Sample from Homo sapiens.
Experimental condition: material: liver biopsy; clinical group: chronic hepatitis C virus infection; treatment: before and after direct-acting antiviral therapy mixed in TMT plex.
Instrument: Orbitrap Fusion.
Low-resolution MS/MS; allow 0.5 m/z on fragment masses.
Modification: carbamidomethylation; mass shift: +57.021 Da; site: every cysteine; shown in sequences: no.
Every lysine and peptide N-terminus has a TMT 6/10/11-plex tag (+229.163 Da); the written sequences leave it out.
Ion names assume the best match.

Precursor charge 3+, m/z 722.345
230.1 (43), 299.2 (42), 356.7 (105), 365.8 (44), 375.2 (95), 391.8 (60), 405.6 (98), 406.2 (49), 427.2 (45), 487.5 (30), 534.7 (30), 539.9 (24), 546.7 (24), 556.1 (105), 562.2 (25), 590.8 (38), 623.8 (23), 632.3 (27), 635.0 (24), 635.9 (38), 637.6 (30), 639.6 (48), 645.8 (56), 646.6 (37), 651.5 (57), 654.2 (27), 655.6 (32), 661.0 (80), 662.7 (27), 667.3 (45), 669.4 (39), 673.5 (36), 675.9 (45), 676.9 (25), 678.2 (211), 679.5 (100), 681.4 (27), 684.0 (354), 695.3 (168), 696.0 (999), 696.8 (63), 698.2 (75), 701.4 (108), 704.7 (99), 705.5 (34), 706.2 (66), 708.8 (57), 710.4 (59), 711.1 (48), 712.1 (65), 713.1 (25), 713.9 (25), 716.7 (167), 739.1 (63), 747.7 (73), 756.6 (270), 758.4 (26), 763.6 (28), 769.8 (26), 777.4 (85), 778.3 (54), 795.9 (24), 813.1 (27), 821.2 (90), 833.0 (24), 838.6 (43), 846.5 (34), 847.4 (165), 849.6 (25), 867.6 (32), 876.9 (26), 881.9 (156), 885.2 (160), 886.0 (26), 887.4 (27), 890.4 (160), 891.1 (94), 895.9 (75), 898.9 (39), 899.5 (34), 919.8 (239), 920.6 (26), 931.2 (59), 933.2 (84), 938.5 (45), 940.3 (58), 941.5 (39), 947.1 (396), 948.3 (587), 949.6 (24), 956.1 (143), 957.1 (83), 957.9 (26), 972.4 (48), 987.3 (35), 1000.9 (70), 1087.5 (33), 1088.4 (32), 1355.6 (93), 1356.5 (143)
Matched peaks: 375.2 y3 | 678.2 y6 | 777.4 y7 | 940.3 y8 | 1087.5 y9 | 1355.6 y12 | 756.6 y13(2+) | 821.2 y14(2+) | 885.2 y15(2+) | 654.2 b3 | 895.9 b13(2+) | 427.2 b2-H3PO4 | 556.1 b3-H3PO4 | 356.7 b4-H3PO4(2+) | 645.8 b9-H3PO4(2+) | 739.1 b11-H3PO4(2+) | 847.4 b13-H3PO4(2+) | 947.1 b15-H3PO4(2+) | 405.6 b4(2+) or b5-H3PO4(2+) | 890.4 b14-H3PO4(2+) or b5-NH3 | 778.3 y7 iso1
Interpretation: S[+79.9663]QERPGNFYVSSESIR 99%
Elemental formula: C87[13C]4H143N25[15N]O33P
Bond coverage: 9 of 15
From protein: Phosphoinositide 3-kinase adapter protein 1 (PIK3AP1, Q6ZUJ8)
Residues: 562-577
Taxon: Homo sapiens